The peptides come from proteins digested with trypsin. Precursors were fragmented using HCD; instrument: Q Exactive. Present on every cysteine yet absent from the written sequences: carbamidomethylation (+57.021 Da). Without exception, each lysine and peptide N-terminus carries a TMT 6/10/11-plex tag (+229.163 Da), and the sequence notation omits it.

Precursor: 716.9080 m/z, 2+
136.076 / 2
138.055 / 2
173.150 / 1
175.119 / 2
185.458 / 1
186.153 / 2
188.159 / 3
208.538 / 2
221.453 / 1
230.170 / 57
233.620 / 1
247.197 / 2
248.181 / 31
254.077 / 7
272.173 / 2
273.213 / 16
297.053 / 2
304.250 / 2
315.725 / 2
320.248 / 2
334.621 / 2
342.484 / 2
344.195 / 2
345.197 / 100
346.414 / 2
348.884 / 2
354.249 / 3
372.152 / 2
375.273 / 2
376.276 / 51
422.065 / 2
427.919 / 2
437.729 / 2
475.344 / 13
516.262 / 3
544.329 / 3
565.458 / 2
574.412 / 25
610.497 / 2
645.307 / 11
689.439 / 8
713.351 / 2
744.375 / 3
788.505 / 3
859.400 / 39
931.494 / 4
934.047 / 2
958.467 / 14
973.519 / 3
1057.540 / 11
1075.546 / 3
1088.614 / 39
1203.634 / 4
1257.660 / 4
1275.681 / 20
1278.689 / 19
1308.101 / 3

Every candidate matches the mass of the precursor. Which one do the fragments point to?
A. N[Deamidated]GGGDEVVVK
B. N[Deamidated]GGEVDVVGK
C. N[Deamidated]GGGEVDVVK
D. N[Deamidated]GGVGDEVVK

C.

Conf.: 99%
Interpreted peaks: intact tag = 230.17, b1 = 345.20, y1 = 376.28, y2 = 475.34, b4 = 516.26, y3 = 574.41, b5 = 645.31, y4 = 689.44, b6 = 744.38, y5 = 788.51, b7 = 859.40, b8 = 958.47, b9 = 1057.54, y9 = 1088.61